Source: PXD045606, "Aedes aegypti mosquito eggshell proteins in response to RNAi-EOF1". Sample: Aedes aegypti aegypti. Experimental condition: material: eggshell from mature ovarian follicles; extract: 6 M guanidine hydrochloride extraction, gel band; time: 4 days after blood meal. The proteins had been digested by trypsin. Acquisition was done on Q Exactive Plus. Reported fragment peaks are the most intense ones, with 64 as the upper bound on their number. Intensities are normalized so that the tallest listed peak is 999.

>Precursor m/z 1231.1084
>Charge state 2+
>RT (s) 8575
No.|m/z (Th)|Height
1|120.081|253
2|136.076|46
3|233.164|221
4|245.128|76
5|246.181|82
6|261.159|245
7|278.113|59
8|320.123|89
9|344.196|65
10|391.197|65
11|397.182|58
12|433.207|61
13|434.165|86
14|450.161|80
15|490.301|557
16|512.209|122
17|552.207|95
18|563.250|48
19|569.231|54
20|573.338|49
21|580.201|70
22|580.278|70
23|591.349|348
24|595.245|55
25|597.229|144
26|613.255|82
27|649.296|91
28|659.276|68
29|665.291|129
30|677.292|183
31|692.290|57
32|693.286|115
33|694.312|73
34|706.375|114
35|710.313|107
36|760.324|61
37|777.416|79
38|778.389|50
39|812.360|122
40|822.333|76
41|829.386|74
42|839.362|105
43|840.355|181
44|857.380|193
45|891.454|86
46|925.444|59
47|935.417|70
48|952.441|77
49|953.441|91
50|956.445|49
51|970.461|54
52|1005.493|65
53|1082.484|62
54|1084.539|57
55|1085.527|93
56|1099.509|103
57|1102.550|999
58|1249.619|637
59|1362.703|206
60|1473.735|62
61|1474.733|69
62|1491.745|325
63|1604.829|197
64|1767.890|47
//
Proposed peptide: FLFGDNYIEIFPNNADTPFVK, near certain
Elemental formula: C118H165N25O33
Theoretical neutral mass: 2460.2002 Da
Precursor error: +0.8 ppm
Explained intensity: 81%
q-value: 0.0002
Order not shown by the fragments: F1-L2, F3-D5, P18-F19, V20-K21
Peak labels:
y2: 246.181
y4: 490.301
y5: 591.349
y6: 706.375
y7: 777.416
y8: 891.454
y9: 1005.493
y10: 1102.550
y11: 1249.619
y12: 1362.703
y13: 1491.745
y14: 1604.829
y15: 1767.890
b2: 261.159
b5: 580.278
b6: 694.312
b7: 857.380
b8: 970.461
b9: 1099.509
y5-H2O: 573.338
y10-H2O: 1084.539
y10-NH3: 1085.527
y13-H2O: 1473.735
b6-NH3: 677.292
b7-H2O: 839.362
b7-NH3: 840.355
b8-NH3: 953.441
b9-NH3: 1082.484
a2: 233.164
a7: 829.386
internal FP: 245.128
internal NY: 278.113
internal FGD: 320.123
internal PFV: 344.196
internal NYI: 391.197
internal PNNA: 397.182
internal LFGD: 433.207
internal FGDN: 434.165
internal GDNY: 450.161
internal PNNAD: 512.209
internal PNNADT: 613.255
Imm-F: 120.081
Imm-Y: 136.076
y13-H2O iso1: 1474.733